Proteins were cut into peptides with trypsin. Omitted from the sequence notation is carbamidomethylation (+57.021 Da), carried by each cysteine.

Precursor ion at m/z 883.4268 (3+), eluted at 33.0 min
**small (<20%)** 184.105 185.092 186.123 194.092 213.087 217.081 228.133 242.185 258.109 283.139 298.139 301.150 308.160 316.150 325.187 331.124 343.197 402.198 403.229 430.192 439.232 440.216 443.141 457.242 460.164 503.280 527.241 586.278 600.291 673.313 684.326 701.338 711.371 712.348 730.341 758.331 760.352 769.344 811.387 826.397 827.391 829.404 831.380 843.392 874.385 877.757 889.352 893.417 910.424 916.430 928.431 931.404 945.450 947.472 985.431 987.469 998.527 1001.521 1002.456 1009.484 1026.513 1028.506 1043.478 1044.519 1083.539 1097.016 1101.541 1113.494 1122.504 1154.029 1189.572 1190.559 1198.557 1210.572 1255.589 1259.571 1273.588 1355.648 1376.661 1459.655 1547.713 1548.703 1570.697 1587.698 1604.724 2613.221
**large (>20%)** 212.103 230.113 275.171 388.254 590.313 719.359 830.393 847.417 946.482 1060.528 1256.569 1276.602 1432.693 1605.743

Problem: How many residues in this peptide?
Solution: Residues: 25.

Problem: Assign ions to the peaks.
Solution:
275.171,y2 +KQ
388.254,y3 +L
503.280,y4 +D
590.313,y5 +S
719.359,y6 +E
847.417,y7 +Q
946.482,y8 +V
1060.528,y9 +N
1189.572,y10 +E
1276.602,y11 +S
1432.693,y13 +GV
1547.713,y14 +N(deam)
1604.724,y15 +G
230.113,b2 +QT
343.197,b3 +I
457.242,b4 +N
945.450,b9
1044.519,b10 +V
1101.541,b11 +G
1273.588,b13 +N(deam)G
730.341,b15^2 +VS
701.338,y6-H2O
829.404,y7-H2O
830.393,y7-NH3
586.278,y10-H2O^2
1259.571,y11-NH3
1587.698,y15-NH3
212.103,b2-H2O
213.087,b2-NH3
325.187,b3-H2O
439.232,b4-H2O
440.216,b4-NH3
527.241,b5-NH3
711.371,b7-H2O
826.397,b8-H2O
827.391,b8-NH3
928.431,b9-NH3
1026.513,b10-H2O
1083.539,b11-H2O
1198.557,b12-H2O
600.291,b12-NH3^2
1255.589,b13-H2O
1256.569,b13-NH3
1355.648,b14-NH3
843.392,b17-NH3^2
1122.504,b22-NH3^2
877.757,parent-NH3^3
186.123,int GK
217.081,int DT
228.133,int IN
242.185,int LK
258.109,int QE
298.139,int DTV-H2O
301.150,int GKD
316.150,int DTV
331.124,int SEN
402.198,int GKDT
430.192,int VSEN
460.164,int QESD
1548.703,y14 13C

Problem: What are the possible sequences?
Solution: QTINSGKDTVGN(deam)GVSENVQESDLKQ
Posterior probability: 98%

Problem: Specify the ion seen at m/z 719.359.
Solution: Peak m/z 719.359 -> y6: the last 6 residues (ESDLKQ), charge 1+.